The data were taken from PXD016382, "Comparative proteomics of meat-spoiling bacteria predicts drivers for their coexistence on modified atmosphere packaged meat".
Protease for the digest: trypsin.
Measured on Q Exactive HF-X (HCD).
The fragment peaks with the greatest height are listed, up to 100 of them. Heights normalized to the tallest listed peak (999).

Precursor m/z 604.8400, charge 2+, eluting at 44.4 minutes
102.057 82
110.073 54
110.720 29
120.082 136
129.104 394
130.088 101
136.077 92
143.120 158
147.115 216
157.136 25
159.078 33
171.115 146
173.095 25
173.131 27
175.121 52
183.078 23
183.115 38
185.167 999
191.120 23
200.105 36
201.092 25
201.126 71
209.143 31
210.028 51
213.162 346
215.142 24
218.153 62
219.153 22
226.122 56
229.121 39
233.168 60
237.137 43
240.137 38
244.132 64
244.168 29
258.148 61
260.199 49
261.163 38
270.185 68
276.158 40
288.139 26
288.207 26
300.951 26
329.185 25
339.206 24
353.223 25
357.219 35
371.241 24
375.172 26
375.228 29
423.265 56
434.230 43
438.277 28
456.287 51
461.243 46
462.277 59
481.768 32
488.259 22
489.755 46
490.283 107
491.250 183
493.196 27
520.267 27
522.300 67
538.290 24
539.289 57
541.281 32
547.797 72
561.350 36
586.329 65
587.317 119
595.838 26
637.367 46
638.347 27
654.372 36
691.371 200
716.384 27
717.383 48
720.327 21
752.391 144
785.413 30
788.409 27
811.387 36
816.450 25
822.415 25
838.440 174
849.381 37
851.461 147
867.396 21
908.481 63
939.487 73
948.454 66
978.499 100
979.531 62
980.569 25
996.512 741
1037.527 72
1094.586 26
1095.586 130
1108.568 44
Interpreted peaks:
  147.115 y1+ +K
  218.153 y2+ +A
  434.230 y4+ +SE
  491.250 y5+ +G
  691.371 y7+ +SI
  838.440 y8+ +F
  939.487 y9+ +T
  996.512 y10+ +G
  1095.586 y11+ +V
  213.162 b2+ +IV
  270.185 b3+ +G
  129.104 y1-H2O+
  130.088 y1-NH3+
  201.126 y2-NH3+
  329.185 y3-H2O+
  586.329 y6-H2O+
  461.243 y9-H2O++
  978.499 y10-H2O+
  489.755 y10-H2O++
  539.289 y11-H2O++
  353.223 b4-H2O+
  185.167 a2+
  595.838 precursor-H2O++
  143.120 int(IG-CO)
  159.078 int(GT)
  171.115 int(IG)
  240.137 int(VGT-H2O)
  258.148 int(VGT)
  102.057 Imm-E
  120.082 Imm-F
Interpretation: IVGTFSIGSEAK 99%
PTMs: none | Monoisotopic mass: 1207.6449 Da | Intensity explained: 62% | Backbone bonds with an ion: 9 of 11 | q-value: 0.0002 | Source protein: Ribonuclease R (rnr, A0AB35FX91) | Protein positions: 140-151 | Species: Leuconostoc gelidum | Measured neutral mass: 1207.665 Da | Stretches of unproven order: S6-I7, S9-E10